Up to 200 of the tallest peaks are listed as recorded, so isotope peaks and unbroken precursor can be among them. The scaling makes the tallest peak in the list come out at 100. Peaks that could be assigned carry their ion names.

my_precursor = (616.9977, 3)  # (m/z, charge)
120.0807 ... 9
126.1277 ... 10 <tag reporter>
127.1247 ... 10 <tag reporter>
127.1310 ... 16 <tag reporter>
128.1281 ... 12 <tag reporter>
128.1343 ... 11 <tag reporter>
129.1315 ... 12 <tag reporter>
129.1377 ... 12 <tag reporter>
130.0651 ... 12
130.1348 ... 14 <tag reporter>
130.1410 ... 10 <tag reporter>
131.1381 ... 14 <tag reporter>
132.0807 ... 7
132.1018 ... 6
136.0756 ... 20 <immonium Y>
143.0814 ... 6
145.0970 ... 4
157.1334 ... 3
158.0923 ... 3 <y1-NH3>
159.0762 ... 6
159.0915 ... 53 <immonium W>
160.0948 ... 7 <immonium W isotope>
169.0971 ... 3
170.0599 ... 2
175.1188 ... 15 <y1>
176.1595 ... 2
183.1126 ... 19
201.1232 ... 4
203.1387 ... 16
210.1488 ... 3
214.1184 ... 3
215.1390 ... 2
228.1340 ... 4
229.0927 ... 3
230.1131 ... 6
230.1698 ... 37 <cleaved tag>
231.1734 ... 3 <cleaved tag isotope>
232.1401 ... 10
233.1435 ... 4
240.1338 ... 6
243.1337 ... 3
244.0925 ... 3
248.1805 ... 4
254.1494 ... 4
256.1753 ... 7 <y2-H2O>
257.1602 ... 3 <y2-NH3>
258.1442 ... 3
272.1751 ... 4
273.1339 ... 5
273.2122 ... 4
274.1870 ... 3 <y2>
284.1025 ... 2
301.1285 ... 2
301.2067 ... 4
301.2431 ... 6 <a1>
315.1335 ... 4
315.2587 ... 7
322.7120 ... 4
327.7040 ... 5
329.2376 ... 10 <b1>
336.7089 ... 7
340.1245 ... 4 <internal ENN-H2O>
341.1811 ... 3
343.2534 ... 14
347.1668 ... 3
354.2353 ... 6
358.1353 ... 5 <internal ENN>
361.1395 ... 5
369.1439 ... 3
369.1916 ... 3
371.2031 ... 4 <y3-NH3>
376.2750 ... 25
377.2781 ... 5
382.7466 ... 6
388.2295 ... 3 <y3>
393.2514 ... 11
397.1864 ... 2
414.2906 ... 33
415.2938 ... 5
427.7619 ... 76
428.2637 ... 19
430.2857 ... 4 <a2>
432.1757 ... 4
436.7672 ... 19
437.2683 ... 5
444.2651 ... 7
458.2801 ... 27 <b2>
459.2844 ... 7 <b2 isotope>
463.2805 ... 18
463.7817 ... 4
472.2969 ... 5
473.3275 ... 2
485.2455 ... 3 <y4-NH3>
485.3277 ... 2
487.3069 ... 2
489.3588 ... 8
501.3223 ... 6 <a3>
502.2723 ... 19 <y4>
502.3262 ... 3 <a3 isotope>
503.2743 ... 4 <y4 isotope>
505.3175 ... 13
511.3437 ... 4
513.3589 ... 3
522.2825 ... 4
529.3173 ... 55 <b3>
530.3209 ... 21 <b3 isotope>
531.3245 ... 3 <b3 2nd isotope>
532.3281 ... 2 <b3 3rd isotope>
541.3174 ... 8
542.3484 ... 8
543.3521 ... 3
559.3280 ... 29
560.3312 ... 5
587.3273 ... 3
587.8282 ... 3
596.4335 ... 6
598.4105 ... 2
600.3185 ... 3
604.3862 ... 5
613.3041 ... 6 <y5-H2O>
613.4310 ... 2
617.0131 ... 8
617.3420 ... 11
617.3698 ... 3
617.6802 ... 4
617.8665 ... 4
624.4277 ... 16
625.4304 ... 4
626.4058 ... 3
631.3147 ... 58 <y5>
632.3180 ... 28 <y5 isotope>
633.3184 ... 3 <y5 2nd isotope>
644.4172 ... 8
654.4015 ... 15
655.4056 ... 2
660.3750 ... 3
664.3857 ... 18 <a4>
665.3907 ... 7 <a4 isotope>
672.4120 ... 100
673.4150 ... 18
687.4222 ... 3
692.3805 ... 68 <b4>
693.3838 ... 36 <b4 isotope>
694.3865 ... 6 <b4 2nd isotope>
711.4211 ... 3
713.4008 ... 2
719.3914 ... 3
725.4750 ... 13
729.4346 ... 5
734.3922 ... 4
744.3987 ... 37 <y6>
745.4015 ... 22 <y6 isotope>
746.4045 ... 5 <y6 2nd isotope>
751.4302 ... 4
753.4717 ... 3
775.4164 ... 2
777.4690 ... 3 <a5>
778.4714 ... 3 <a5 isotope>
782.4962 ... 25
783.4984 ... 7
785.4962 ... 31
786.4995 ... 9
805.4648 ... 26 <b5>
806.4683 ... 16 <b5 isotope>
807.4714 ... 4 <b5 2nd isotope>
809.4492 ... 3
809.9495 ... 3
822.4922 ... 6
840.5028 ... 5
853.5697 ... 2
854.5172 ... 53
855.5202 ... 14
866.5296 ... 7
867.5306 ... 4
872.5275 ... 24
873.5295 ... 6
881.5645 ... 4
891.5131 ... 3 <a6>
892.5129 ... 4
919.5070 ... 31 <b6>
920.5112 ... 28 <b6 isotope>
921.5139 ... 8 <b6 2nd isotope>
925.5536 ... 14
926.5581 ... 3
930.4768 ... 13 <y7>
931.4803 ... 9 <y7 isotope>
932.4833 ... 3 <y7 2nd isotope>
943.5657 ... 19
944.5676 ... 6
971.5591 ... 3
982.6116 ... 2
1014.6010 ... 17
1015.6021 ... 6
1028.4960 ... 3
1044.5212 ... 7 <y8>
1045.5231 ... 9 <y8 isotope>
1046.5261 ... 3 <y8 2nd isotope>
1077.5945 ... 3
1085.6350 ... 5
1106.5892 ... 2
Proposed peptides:
  (tmt)-VEAYLNWIENNVR (99%)
Monoisotopic mass: 1847.9733 Da | Intensity explained: 45% | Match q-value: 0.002 | Protein: Melanization protease 1 (MP1, A0A126GUP6) | Position in protein: 387-399 | Residues whose order the peaks leave open: none

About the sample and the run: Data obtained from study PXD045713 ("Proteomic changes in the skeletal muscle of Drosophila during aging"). The sample analysed here came from Drosophila melanogaster. Recorded for this sample: run type: fraction series; strain: w1118; material: thorax (skeletal muscle), male; mixed conditions: age 1 week and 8 weeks; fraction: 6. The protease here was trypsin. Recorded with HCD fragmentation (instrument: Orbitrap Fusion).